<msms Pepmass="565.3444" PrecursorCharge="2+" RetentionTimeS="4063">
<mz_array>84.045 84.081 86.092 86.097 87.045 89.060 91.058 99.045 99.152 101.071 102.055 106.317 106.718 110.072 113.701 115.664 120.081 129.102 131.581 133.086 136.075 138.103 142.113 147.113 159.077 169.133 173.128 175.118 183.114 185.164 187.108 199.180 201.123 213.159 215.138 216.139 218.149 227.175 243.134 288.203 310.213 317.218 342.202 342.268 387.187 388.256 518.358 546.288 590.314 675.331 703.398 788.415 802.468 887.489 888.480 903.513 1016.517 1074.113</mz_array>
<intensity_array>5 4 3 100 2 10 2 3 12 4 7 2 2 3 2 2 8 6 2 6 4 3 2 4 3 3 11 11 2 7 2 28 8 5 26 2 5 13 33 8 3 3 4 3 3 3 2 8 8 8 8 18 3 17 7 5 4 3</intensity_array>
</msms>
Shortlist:
1) LITVISDAVAK	99%
Chemical formula: C51H92N12O16
Calculated monoisotopic mass: 1128.6754 Da
Mass error: -1.0 ppm
Intensity explained: 42%
Bond coverage: 8 of 10
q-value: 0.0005
Stretches of unproven order: S6-D7
Peak annotations:
84.081  imm. K-NH3
86.097  imm. L/I
129.102  y1-H2O
147.113  y1
199.180  a2
201.123  y2-NH3
218.149  y2
227.175  b2
310.213  b3-H2O
317.218  y3
387.187  internal-ISDA
388.256  y4
590.314  y6
703.398  y7
802.468  y8
903.513  y9
Probably co-isolated: IEVLEEELR, charge 2, m/z 565.31; its peaks: y1 175.118, b2 243.134, y2 288.203, b3 342.202, y4 546.288, y5 675.331, y6 788.415, y7 887.489

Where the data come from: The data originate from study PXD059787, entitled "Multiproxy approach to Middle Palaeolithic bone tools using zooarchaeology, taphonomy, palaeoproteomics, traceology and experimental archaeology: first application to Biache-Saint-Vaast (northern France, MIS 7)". Proteins were digested with trypsin. These are HCD spectra.